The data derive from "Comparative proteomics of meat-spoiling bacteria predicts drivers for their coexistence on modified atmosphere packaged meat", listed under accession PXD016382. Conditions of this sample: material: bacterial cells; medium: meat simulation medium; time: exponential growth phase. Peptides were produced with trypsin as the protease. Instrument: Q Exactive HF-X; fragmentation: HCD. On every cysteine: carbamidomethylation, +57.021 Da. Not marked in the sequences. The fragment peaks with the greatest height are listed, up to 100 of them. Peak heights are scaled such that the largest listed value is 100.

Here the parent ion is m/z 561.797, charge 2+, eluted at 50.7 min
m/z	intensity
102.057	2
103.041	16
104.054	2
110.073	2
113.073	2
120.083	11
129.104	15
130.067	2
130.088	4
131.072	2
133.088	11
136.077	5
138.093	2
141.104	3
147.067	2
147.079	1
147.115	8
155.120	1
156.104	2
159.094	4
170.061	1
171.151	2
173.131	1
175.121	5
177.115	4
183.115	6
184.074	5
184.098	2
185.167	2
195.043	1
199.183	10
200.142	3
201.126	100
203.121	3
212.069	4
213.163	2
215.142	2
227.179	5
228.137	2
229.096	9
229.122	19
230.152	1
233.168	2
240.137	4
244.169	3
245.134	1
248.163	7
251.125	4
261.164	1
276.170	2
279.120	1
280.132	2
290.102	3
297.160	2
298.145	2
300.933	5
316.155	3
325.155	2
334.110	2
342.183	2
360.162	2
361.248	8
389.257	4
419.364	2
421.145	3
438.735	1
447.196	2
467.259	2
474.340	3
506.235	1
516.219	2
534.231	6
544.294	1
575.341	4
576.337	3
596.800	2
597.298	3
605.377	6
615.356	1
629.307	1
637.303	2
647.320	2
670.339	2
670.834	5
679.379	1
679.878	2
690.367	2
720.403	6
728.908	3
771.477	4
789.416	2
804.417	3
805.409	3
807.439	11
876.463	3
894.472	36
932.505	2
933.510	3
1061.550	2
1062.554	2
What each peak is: a(2)+ = 201.126 | y(8)+ = 894.472 | b(2)+ = 229.122 | y(1)-H2O+ = 129.104 | y(7)+ = 807.439 | int LL-CO = 199.183 | y(1)+ = 147.115 | y(3)+ = 361.248 | y(2)+ = 248.163 | y(6)+ = 720.403 | y(5)+ = 605.377 | int LL = 227.179 | y(1)-NH3+ = 130.088 | y(8)-H2O+ = 876.463 | y(4)+ = 474.340 | b(3)+ = 316.155 | int SSD = 290.102 | int SSDM = 421.145 | int LT = 215.142 | int SDML = 447.196 | imm(M) = 104.054 | b(3)-H2O+ = 298.145 | int SDM = 334.110 | int DML = 360.162 | y(8)-H2O++ = 438.735 | y(2)-H2O+ = 230.152 | int ML = 245.134
Assignment: DLSSDMLLTK
Assignment confidence: very strong, 99%
Mods: none
Calculated mass: 1121.5638 Da
Explained intensity: 54%
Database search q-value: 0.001
Protein's organism: Carnobacterium maltaromaticum
Observed mass: 1121.579 Da
Order taken from the database: D1-L2